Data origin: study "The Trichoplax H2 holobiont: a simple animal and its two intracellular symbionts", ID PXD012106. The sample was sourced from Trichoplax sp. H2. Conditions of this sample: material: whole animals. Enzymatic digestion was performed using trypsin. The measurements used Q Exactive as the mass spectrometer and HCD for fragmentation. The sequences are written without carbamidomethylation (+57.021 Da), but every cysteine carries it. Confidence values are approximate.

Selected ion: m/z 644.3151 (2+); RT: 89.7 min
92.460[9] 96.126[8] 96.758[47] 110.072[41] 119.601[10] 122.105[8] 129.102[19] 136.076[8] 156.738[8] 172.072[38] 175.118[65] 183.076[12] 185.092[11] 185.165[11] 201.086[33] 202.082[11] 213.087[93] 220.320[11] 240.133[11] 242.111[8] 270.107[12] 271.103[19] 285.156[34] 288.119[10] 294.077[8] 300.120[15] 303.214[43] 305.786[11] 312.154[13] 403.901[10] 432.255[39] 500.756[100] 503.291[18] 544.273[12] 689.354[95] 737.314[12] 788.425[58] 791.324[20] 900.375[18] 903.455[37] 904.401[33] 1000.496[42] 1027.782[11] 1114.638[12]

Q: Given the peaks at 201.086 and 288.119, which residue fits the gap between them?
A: The peaks are 87.033 apart, matching serine (S) with residue mass 87.032.

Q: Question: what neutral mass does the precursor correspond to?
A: Neutral mass: 1286.616 Da; formula: (m/z − 1.00728) × 2.

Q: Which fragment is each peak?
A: y9++ 500.76; y6 689.35; int(PD) 213.09; y1 175.12; y7 788.43; y9 1000.50; y8 903.46; b2 201.09; y4 503.29; int(SPD) 300.12; int(PDV) 312.15; b2-H2O 183.08; y10++ 544.27; b3-H2O 270.11; int(SP) 185.09; b3 288.12

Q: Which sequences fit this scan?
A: EASPDVGETNLR [99%]

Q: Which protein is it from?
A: Ceramide transfer protein (TRIADDRAFT_22163, B3RS51, Trichoplax adhaerens), residues 92 to 103.